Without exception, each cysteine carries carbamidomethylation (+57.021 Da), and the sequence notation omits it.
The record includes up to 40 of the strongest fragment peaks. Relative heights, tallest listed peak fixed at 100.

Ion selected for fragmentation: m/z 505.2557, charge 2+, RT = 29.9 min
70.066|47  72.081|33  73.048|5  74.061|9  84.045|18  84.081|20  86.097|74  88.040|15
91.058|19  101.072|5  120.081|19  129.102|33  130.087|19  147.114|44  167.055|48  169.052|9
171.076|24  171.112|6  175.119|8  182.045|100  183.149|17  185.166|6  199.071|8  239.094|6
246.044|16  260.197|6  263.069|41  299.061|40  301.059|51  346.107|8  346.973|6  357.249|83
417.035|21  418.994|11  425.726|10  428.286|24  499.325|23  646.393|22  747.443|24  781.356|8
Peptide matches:
1. DM(ox)TFAAPLK (0.99)
Mods: oxidation on M2
Formula: C45H72N10O14S
Calculated mass: 1008.4950 Da
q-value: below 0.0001
Order not shown by the fragments: D1-M2
Fragment annotation:
70.07 → imm. P
74.06 → imm. T
84.08 → imm. K-NH3
86.10 → imm. L/I
88.04 → a1
120.08 → imm. F
129.10 → y1-H2O
130.09 → y1-NH3
147.11 → y1
199.07 → b2-CH4SO
260.20 → y2
263.07 → b2
346.11 → b3-H2O
357.25 → y3
428.29 → y4
499.33 → y5
646.39 → y6
747.44 → y7

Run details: The analysed material came from Caulobacter vibrioides. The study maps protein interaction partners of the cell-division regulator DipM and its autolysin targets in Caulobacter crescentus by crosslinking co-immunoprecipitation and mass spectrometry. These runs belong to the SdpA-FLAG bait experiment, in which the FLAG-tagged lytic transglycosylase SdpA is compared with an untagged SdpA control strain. Conditions of this sample: strain: NA1000 derivative; material: cells; extract: anti-FLAG co-immunoprecipitation after formaldehyde crosslinking. Protease: trypsin. MS instrument: Q Exactive Plus | fragmentation: HCD.